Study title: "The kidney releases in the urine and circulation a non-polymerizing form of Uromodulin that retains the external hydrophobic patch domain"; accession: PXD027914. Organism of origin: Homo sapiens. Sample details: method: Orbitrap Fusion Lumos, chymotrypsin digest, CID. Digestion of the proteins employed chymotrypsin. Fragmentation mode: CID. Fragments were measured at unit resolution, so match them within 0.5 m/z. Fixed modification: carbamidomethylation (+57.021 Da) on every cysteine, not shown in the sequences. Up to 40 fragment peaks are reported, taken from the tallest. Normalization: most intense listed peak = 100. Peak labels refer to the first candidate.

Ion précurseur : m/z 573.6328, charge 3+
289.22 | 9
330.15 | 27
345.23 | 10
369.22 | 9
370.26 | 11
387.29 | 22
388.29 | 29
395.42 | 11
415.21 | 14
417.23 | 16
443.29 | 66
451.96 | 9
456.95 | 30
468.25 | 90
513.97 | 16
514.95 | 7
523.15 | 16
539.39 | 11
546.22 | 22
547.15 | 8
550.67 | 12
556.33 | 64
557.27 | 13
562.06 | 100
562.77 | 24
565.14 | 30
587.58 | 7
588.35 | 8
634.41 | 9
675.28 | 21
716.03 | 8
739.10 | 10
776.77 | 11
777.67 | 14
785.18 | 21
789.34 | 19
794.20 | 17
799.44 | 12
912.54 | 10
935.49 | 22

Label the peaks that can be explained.
y2 +RN = 289.22; y3 +Q = 417.23; y4 +E = 546.22; y5 +E = 675.28; y6 +N = 789.34; y6^2+ = 395.42; y7^2+ +L = 451.96; y12^2+ = 739.10; b9^2+ = 523.15; b10^2+ +E = 587.58; b12^2+ +EQ = 716.03; b13^2+ +R = 794.20; b5-18 = 588.35; b7-18 = 799.44; b8-18 = 912.54; b8-18^2+ = 456.95; b9-18^2+ = 513.97; y4 M+1 = 547.15

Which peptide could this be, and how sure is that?
EILHLPNLNEEQRN
How sure: 99%

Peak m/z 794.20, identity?
m/z 794.20, ion b13^2+, the first 13 residues (EILHLPNLNEEQR), charge 2+.